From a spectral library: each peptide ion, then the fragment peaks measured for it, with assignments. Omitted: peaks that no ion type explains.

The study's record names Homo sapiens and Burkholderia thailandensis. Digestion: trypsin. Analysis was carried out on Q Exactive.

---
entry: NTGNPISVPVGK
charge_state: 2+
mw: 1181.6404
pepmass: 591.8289
MZ: [129.102,147.113,169.134,173.129,183.149,186.124,187.108,188.103,197.129,198.088,199.072,201.124,204.134,211.144,216.098,254.150,255.109,256.093,273.119,280.166,298.177,359.169,369.152,370.135,382.246,387.163,398.750,400.256,499.325,586.356,699.443,796.492,910.542,967.560]
I: [9,5,5,14,7,5,6,30,4,6,5,11,20,3,52,3,9,3,12,5,4,4,8,10,6,14,18,100,9,21,8,64,7,15]
label: ["y1-H2O","y1","internal-VP-CO","internal-IS-CO","internal-PI-CO","y2-H2O","y2-NH3","a2","internal-VP","b2-H2O","b2-NH3","internal-IS","y2","internal-PI","b2","internal-PVG","b3-H2O","b3-NH3","b3","internal-PIS-H2O","internal-PIS","a4","b4-H2O","b4-NH3","y4-H2O","b4","y8²⁺","y4","y5","y6","y7","y8","y9","y10"]
ID confidence: 99%

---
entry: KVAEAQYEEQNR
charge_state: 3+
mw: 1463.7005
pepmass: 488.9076
MZ: [101.071,102.055,136.076,141.102,143.118,158.093,171.113,173.093,175.119,183.077,200.104,201.087,250.149,265.119,272.133,289.162,293.113,400.190,417.221,428.252,471.291,481.275,499.292,528.254,529.238,546.264,610.324,627.347,657.299,675.306,773.385,790.407,838.370]
I: [14,27,100,6,8,4,5,6,16,5,8,11,5,7,7,8,7,9,23,10,7,4,16,8,7,63,6,30,17,45,6,8,28]
label: ["imm Q","imm E","imm Y","b3-H2O²⁺","internal-VA-CO","y1-NH3","internal-VA","internal-AE-CO","y1","internal-AE-H2O","internal-AQ","internal-AE","b5²⁺","y4-NH3²⁺","y2-NH3","y2","internal-YE","y3-NH3","y3","b4","a5","b5-H2O","b5","y4-H2O","y4-NH3","y4","b6-NH3","b6","y5-H2O","y5","b7-NH3","b7","y6"]
ID confidence: 99%

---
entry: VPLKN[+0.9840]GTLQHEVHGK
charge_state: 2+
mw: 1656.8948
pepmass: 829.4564
MZ: [110.072,129.103,169.134,183.149,197.128,204.134,211.145,310.214,339.242,341.194,438.310,440.261,535.330,553.335,674.854,675.361,706.363,727.892,731.404,771.421,779.922,820.448,834.420,1089.593,1105.584,1220.612]
I: [17,72,34,17,62,13,24,36,34,70,30,28,20,55,33,41,19,24,16,25,100,71,23,18,78,82]
label: ["imm H","y1-H2O","a2","internal-PL-CO","b2","y2","internal-PL","b3","internal-PLK","y3","b4","y4","b5-H2O","b5","y12²⁺","y12²⁺ iso1","y6","b13²⁺","y13²⁺","y14-NH3²⁺","y14²⁺","parent-H2O²⁺","y7","b10","y10","y11"]
ID confidence: 99%